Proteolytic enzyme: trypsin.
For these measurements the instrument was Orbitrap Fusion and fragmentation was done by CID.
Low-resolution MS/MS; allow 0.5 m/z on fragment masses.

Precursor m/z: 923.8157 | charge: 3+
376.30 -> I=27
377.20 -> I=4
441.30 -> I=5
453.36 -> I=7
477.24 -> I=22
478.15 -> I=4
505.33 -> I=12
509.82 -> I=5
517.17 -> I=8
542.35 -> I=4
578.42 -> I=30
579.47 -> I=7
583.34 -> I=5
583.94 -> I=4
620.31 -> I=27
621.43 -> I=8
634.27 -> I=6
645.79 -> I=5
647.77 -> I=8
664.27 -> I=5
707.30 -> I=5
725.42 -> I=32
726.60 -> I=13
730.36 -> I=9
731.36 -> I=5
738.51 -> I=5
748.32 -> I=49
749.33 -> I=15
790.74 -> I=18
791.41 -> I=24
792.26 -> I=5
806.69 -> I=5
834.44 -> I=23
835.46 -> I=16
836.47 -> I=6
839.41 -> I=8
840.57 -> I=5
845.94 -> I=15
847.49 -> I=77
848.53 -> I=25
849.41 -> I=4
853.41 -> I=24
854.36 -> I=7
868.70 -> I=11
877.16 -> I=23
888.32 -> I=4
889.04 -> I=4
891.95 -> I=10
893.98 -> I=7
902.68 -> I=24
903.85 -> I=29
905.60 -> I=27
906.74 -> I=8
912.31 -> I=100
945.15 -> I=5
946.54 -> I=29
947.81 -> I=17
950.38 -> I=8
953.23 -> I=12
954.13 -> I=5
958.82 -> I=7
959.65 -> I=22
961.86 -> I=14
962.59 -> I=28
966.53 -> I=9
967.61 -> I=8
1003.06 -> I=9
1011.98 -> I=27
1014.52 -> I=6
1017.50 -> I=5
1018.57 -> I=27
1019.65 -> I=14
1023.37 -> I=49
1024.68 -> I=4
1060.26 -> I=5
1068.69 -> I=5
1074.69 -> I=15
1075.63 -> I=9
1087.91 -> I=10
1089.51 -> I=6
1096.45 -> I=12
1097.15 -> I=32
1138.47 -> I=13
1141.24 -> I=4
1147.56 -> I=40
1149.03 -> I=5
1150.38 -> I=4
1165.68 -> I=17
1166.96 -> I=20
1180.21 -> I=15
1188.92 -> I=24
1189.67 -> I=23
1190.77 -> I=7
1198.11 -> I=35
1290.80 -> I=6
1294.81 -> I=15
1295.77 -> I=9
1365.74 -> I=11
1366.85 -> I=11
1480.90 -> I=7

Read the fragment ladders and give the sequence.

The 3+ precursor at m/z 923.8157 corresponds to a neutral mass of 2768.425 Da.

The y series goes from the C-terminus, and its starting value is water plus a proton (19.018):
y1 376.30: +357.28 = K(+229.16)
y2 505.33: +129.03 = E
y3 620.31: +114.98 = D
y4 748.32: +128.01 = Q
y5 847.49: +99.17 = V
y6 946.54: +99.05 = V
y7 1017.50: +70.96 = A
y8 1074.69: +57.19 = G
y9 1189.67: +114.98 = D
y10 1290.80: +101.13 = T
From the last y ion to the intact peptide (MH+): 1478.63 = residues left unassigned

b ladder (N-terminus first), start = proton (1.007):
b? 517.17: +516.16 = tentatively M + R, or T + W, after taking off the terminal +229.16, order unknown
b? 664.27: +147.10 = F
b? 834.44: +170.17 = tentatively A + V, or G + L/I, order unknown
b? 905.60: +71.16 = A
b? 1018.57: +112.97 = L/I
b? 1165.68: +147.11 = F
b? 1294.81: +129.13 = E
b? 1365.74: +70.93 = A

Joining the ladders at b 1365.74 and y 1290.80: 113.90 = N

From these steps alone: [gap 516.16]F[gap 170.17]ALFEANTDGAVVQDEK(+229.16). I and L are not distinguished.

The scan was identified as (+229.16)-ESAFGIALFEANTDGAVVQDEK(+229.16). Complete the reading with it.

516.16 = (+229.16)-ESA (calculated 516.275)
170.17 = GI (calculated 170.106)
Calculated mass 2768.427 Da; observed 2768.425 Da.

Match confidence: confident
Labelled peaks:
  376.30 y1
  505.33 y2
  620.31 y3
  748.32 y4
  847.49 y5
  946.54 y6
  1017.50 y7
  1074.69 y8
  1189.67 y9
  1290.80 y10
  738.51 y12++
  517.17 b3
  664.27 b4
  834.44 b6
  905.60 b7
  1018.57 b8
  1165.68 b9
  1294.81 b10
  1365.74 b11
  791.41 b13++
  877.16 b15++
  912.31 b16++
  961.86 b17++
  1011.98 b18++
  730.36 y4-H2O
  959.65 y16-H2O++
  1147.56 b9-H2O
  839.41 b14-H2O++
  953.23 b17-H2O++
  377.20 y1 13C
  621.43 y3 13C
  749.33 y4 13C
  835.46 b6 13C
  906.74 b7 13C
  1019.65 b8 13C
  1190.77 y9 13C
  1295.77 b10 13C
  1366.85 b11 13C